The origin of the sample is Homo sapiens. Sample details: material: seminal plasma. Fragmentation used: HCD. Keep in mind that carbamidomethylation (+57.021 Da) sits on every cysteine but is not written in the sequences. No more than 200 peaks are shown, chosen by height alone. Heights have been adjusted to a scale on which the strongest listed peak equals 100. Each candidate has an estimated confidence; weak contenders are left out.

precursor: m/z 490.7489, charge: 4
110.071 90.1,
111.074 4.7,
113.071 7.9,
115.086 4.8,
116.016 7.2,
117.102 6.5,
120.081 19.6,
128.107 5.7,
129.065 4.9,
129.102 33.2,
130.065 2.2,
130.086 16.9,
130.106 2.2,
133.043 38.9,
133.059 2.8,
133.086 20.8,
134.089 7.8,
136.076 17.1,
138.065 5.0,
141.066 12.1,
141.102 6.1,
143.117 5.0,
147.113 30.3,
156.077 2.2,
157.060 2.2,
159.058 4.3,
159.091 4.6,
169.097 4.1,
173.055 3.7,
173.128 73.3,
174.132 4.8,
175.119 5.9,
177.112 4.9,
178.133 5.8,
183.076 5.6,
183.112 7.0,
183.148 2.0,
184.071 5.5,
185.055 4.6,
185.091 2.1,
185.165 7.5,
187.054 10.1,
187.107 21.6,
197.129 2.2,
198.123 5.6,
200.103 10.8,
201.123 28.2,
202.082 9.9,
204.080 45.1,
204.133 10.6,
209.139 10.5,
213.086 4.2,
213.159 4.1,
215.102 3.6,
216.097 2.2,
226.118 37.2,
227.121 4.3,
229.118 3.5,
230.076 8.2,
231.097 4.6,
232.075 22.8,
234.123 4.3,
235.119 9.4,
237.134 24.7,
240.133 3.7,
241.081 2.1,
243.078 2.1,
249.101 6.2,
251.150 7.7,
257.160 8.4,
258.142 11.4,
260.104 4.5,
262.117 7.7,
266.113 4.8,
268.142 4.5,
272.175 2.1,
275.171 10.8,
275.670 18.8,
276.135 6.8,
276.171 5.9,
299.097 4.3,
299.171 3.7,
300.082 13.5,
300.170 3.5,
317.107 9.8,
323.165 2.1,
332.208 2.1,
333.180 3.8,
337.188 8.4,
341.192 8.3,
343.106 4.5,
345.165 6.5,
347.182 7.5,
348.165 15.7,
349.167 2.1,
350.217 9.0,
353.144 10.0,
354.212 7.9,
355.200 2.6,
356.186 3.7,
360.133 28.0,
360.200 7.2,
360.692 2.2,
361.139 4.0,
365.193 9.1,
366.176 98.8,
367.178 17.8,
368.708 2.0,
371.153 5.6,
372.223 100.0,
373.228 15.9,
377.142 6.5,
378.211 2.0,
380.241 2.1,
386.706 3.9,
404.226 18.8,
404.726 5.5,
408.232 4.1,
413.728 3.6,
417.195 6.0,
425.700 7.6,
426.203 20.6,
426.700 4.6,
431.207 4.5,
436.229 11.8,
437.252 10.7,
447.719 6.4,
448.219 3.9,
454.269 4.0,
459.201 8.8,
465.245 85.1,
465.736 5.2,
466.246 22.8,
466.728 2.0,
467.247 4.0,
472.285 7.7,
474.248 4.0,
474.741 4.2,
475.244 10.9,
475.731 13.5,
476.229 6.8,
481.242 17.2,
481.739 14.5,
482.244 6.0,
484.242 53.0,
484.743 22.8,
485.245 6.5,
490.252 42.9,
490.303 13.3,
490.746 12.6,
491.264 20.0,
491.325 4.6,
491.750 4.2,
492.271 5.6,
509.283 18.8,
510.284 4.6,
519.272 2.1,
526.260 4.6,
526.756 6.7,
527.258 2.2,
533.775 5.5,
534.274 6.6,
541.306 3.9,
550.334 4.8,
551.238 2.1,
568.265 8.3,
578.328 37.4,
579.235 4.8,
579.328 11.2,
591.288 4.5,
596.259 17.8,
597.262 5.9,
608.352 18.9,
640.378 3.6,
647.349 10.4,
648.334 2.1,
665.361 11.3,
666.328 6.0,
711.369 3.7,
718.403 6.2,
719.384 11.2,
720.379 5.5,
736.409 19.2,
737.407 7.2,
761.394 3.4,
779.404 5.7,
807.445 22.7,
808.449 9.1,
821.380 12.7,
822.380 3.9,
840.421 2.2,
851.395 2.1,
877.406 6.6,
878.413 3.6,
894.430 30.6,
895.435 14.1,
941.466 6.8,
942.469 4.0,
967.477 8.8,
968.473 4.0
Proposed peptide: DLHVISNDVCAQVHPQK
Est. probability: 0.99
Competing matches: none close
PTMs: only the fixed ones; Error: +1.7 ppm; Matched intensity: 64%; Backbone bonds with an ion: 15 of 16; Protein match: Prostate-specific antigen (KLK3, P07288); Organism: Homo sapiens; Order taken from the database: D1-L2
Peak labels: y3+ 372.223, b3+ 366.176, Imm-H 110.071, b4+ 465.245, y8++ 484.242, internal CA-CO 204.080, Imm-C(cam) 133.043, b5+ 578.328, internal PQ 226.118, y1-H2O+ 129.102, b8+ 894.430, y1+ 147.113, a2+ 201.123, internal CAQ 360.133, internal HV 237.134, y8++ isotope 484.743, internal CA 232.075, b4+ isotope 466.246, y7+ 807.445, internal DV-CO 187.107, y6+ 736.409, y5+ 608.352, y4+ 509.283, y7++ 404.226, b3+ isotope 367.178, y1-NH3+ 130.086, y3+ isotope 373.228, b3-H2O+ 348.165, b8+ isotope 895.435, y8-NH3++ 475.731, precursor++++ 490.746, internal AQVH 436.229, y2-NH3+ 258.142, b6+ 665.361, y6-NH3+ 719.384, b5+ isotope 579.328, y2+ 275.171, internal AQ 200.103, a4+ 437.252, internal HV-CO 209.139, b6-H2O+ 647.349, internal SN 202.082, internal SND 317.107, internal HP 235.119, internal QVH 365.193, y7+ isotope 808.449, internal LHV 350.217, y8+ 967.477, internal VCAQ 459.201, y2-H2O+ 257.160, b10-H2O++ 568.265, internal ND 230.076, y3-H2O+ 354.212, internal LH 251.150, internal VI-CO 185.165, y6+ isotope 737.407, y8-NH3++ isotope 476.229, b8-NH3+ 877.406, y9++ isotope 534.274, y8++ 2nd isotope 485.245, b8++ 447.719, b7+ 779.404, internal PQ-CO 198.123, y7++ isotope 404.726, y9++ 533.775, internal SN-H2O 184.071, a5+ 550.334, Imm-H isotope 111.074, y4+ isotope 510.284, internal VC 260.104, y10++ 591.288, internal PQ isotope 227.121, internal SND-H2O 299.097, internal VI 213.159, y8+ isotope 968.473, internal CAQ isotope 361.139, b4+ 2nd isotope 467.247, b8++ isotope 448.219, internal AQV 299.171, y9+++ 356.186, b8-NH3+ isotope 878.413, internal DV 215.102, b2+ 229.118, b7-H2O+ 761.394, y3-NH3+ 355.200, y1-H2O+ isotope 130.106, y8+++ 323.165, b3-H2O+ isotope 349.167, y6++ 368.708